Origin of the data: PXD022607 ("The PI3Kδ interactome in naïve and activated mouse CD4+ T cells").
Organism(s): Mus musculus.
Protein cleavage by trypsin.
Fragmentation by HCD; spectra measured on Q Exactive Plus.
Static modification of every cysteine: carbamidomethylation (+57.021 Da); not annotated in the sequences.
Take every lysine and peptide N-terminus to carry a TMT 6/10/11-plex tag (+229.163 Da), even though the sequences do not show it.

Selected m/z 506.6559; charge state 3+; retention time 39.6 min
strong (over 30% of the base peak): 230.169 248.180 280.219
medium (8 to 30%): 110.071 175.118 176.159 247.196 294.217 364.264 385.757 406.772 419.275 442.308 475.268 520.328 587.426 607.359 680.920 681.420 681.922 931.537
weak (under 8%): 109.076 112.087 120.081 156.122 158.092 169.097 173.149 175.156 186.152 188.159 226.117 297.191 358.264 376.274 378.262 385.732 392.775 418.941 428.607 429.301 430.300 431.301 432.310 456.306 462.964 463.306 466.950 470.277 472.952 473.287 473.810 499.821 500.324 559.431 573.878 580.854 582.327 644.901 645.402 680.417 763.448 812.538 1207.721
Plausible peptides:
#1 KPAGVSGSK (confidence 99%)
Molecular formula: C59[13C]12H123N14[15N]3O18
Monoisotopic mass: 1516.9546 Da
Share of listed intensity explained: 39%
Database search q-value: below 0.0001
Taxon: Mus musculus
Order taken from the database: P2-A3
Annotation:
226.12 → internal-PAG
230.17 → whole tag
294.22 → b1++
358.26 → y1-H2O
376.27 → y1
378.26 → b3++
406.77 → b4++
456.31 → b5++
463.31 → y2
499.82 → b6++
500.32 → b6++ 13C
520.33 → y3
559.43 → a1
587.43 → b1
607.36 → y4
763.45 → y6
812.54 → b4
931.54 → y8